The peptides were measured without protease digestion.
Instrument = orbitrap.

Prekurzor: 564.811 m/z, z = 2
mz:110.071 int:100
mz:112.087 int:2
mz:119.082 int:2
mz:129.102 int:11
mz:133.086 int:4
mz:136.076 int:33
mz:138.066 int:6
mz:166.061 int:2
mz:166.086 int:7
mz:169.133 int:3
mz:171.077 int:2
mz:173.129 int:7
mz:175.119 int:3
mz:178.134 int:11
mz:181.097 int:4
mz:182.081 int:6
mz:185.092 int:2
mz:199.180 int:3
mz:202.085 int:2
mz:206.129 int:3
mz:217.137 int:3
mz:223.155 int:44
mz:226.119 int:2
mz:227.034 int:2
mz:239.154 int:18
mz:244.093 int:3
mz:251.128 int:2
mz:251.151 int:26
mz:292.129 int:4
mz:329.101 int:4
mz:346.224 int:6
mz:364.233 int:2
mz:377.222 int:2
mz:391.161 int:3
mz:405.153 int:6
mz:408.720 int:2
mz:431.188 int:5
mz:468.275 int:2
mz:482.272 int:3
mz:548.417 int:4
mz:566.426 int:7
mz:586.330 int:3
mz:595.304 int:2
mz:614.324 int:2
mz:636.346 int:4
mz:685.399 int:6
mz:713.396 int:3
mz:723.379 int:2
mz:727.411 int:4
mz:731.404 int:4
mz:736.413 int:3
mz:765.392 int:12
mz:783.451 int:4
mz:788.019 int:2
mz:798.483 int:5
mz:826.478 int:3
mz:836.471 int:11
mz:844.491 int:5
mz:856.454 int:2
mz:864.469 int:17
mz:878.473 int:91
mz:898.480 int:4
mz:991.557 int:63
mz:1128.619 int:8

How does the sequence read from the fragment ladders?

The precursor, m/z 564.811 with charge state 2+, has neutral mass 1127.607 Da.

y ions, from the C-terminus, starting at water plus a proton (19.018):
y1 166.086: +147.068 = F
y(n) 636.346: +470.260 = an unresolved gap
y(n) 765.392: +129.046 = E
y(n) 878.473: +113.081 = L/I
y(n) 991.557: +113.084 = L/I
Between the last y ion and the whole peptide (MH+): 137.06 = H

b series | from N-terminus | start H+ (1.007):
b2 251.151: +250.144 = a gap that may be H + L/I (this step gives no order)
b3 364.233: +113.082 = L/I
b(n) 736.413: +372.180 = an unresolved gap
b(n) 864.469: +128.056 = Q
Taking water and the last b ion from MH+ leaves 246.14 = a gap that may be F + V (this step gives no order)

Given the precursor mass, the b ion at 736.413 and the y ion at 636.346 break bonds that are 243.14 apart: a gap that may be D + K, or R + S (this step gives no order)
Given the precursor mass, the b ion at 864.469 and the y ion at 166.086 break bonds that are 99.07 apart: V

Combined: HLLE[243.14 Da]QVF. These steps give only the mass of each gap. Read L as L or I.

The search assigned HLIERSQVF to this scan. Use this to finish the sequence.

Gap 243.14 -> RS (243.133)
Calculated mass 1127.609 Da; observed 1127.607 Da.

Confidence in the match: confident
Fragment assignments: 166.086: y1, 636.346: y5, 765.392: y6, 878.473: y7, 991.557: y8, 251.151: b2, 364.233: b3, 736.413: b6, 864.469: b7, 482.272: b8²⁺, 346.224: b3-H2O, 223.155: a2, 836.471: a7, 1128.619: p, 110.071: imm. H, 112.087: imm. R-NH3